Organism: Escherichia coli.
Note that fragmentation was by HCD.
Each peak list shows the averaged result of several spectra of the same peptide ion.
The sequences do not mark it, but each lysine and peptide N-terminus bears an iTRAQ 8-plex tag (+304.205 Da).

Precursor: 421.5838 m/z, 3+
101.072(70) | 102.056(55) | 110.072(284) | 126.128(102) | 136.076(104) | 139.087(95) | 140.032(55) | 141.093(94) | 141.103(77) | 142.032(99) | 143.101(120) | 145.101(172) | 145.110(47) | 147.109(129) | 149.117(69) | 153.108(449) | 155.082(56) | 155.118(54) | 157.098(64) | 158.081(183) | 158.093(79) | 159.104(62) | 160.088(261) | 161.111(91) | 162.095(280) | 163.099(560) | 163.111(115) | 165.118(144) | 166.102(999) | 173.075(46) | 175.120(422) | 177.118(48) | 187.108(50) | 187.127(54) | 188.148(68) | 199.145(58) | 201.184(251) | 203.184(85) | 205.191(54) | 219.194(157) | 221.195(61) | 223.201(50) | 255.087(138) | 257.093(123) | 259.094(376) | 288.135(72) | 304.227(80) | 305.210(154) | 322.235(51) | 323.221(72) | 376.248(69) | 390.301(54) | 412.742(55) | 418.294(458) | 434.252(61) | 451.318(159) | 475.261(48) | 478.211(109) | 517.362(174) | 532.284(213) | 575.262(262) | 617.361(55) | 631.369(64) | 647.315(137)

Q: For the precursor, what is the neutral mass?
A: 1261.730 Da [(m/z − 1.00728) × 3].

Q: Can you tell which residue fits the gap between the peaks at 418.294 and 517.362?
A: The match is valine (V): gap 99.068, residue mass 99.068.

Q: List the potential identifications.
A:
  LVVDGGGSVR - confident, 99%

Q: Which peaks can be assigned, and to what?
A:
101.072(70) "none" | 102.056(55) "none" | 110.072(284) "none" | 126.128(102) "none" | 136.076(104) "none" | 139.087(95) "none" | 140.032(55) "none" | 141.093(94) "none" | 141.103(77) "none" | 142.032(99) "none" | 143.101(120) "none" | 145.101(172) "none" | 145.110(47) "none" | 147.109(129) "none" | 149.117(69) "none" | 153.108(449) "none" | 155.082(56) "none" | 155.118(54) "none" | 157.098(64) "none" | 158.081(183) "none" | 158.093(79) "y1-NH3+" | 159.104(62) "none" | 160.088(261) "none" | 161.111(91) "none" | 162.095(280) "none" | 163.099(560) "none" | 163.111(115) "none" | 165.118(144) "none" | 166.102(999) "none" | 173.075(46) "none" | 175.120(422) "y1+" | 177.118(48) "none" | 187.108(50) "none" | 187.127(54) "none" | 188.148(68) "none" | 199.145(58) "none" | 201.184(251) "none" | 203.184(85) "none" | 205.191(54) "none" | 219.194(157) "none" | 221.195(61) "none" | 223.201(50) "none" | 255.087(138) "none" | 257.093(123) "none" | 259.094(376) "none" | 288.135(72) "none" | 304.227(80) "none" | 305.210(154) "intact tag" | 322.235(51) "none" | 323.221(72) "none" | 376.248(69) "none" | 390.301(54) "a1+" | 412.742(55) "none" | 418.294(458) "b1+" | 434.252(61) "none" | 451.318(159) "none" | 475.261(48) "y5+" | 478.211(109) "none" | 517.362(174) "b2+" | 532.284(213) "y6+" | 575.262(262) "none" | 617.361(55) "none" | 631.369(64) "none" | 647.315(137) "y7+"

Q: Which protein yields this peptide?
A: Regulator of ribonuclease activity A (rraA, P0A8R0), residues 61 to 70.